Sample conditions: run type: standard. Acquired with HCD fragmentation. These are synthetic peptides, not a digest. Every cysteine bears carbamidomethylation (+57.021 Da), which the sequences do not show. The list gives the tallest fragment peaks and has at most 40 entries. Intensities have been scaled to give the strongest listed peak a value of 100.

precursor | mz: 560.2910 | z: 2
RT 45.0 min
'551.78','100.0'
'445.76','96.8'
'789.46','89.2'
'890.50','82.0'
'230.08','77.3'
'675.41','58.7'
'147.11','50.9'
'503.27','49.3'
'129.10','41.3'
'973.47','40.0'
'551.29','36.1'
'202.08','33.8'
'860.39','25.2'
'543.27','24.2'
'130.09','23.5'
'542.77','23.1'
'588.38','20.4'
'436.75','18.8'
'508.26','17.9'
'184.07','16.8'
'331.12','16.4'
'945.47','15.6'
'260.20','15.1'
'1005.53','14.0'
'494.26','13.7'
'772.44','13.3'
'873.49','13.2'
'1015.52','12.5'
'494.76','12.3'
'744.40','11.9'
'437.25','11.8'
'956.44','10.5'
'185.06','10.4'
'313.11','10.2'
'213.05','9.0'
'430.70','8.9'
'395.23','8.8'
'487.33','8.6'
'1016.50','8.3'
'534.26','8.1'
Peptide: NDTNSTRALK
Posterior probability: 0.99
PTMs: none
Monoisotopic mass: 1118.5680 Da
Backbone bonds with an ion: 8 of 9
Annotation:
'551.78','100.0' [p-NH3^2]
'445.76','96.8' [y8^2]
'789.46','89.2' [y7]
'890.50','82.0' [y8]
'230.08','77.3' [b2]
'675.41','58.7' [y6]
'147.11','50.9' [y1]
'503.27','49.3' [y9^2]
'129.10','41.3' [y1-H2O]
'973.47','40.0' [b9]
'551.29','36.1' [p-H2O^2]
'202.08','33.8' [a2]
'860.39','25.2' [b8]
'543.27','24.2' [none]
'130.09','23.5' [y1-NH3]
'542.77','23.1' [none]
'588.38','20.4' [y5]
'436.75','18.8' [y8-H2O^2]
'508.26','17.9' [none]
'184.07','16.8' [none]
'331.12','16.4' [b3]
'945.47','15.6' [a9]
'260.20','15.1' [y2]
'1005.53','14.0' [y9]
'494.26','13.7' [y9-H2O^2]
'772.44','13.3' [y7-NH3]
'873.49','13.2' [y8-NH3]
'1015.52','12.5' [none]
'494.76','12.3' [y9-NH3^2]
'744.40','11.9' [none]
'437.25','11.8' [y8-NH3^2]
'956.44','10.5' [b9-NH3]
'185.06','10.4' [none]
'313.11','10.2' [b3-H2O]
'213.05','9.0' [b2-NH3]
'430.70','8.9' [b8^2]
'395.23','8.8' [y7^2]
'487.33','8.6' [y4]
'1016.50','8.3' [none]
'534.26','8.1' [none]